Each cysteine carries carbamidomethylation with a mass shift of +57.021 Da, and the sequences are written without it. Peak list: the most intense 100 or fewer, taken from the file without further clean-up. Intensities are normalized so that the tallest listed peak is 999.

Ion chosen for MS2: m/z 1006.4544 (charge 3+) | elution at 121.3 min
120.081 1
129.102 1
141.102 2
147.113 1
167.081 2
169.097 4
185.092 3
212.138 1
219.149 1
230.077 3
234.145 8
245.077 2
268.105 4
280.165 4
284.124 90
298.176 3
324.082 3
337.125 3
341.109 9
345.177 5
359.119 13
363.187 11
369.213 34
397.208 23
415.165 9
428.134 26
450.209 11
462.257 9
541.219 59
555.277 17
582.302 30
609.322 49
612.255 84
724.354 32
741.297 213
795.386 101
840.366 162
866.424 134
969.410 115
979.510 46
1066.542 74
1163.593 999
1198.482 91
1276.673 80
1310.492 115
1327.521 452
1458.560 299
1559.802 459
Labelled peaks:
Imm-F: 120.08
y1-H2O: 129.10
int PA-CO: 141.10
y1: 147.11
int PS-H2O: 167.08
int PA: 169.10
int PS: 185.09
int ND: 230.08
y2: 234.15
int DE: 245.08
b2: 268.11
int LPS-H2O: 280.17
int PAD: 284.12
int LPS: 298.18
int END-H2O: 341.11
y3-H2O: 345.18
int END: 359.12
y3: 363.19
int PSLA: 369.21
int PADL: 397.21
int MPAD: 415.17
b3: 428.13
y4: 462.26
b4: 541.22
int PSLAAD: 555.28
y11 2+: 582.30
y5: 609.32
b5: 612.26
y6: 724.35
b6: 741.30
y7: 795.39
b7: 840.37
y8: 866.42
b8: 969.41
y9: 979.51
y10: 1066.54
y11: 1163.59
b10: 1198.48
y12: 1276.67
b11-NH3: 1310.49
b11: 1327.52
b12: 1458.56
y15: 1559.80
Peptide: (carb)-SHCIAEVENDEMPADLPSLAADFVESK 0.90
PTMs: carbamylation on the N-terminus
Share of listed intensity explained: 100%
Backbone bonds with an ion: 22 of 26
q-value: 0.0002
From protein: Albumin (ALB, P02768)
Taxon: Homo sapiens
Measured neutral mass: 3016.341 Da
Order not fixed by the main ion series: S1-H2, N9-D10, P13-D15

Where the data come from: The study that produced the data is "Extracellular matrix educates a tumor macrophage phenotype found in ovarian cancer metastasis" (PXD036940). The sample was prepared from Homo sapiens. The sample: clinical group: ovarian cancer metastasis; extract: ECM enrichment, urea solubilization, trypsin digest. Protease used: trypsin. Analysis was carried out on Q Exactive.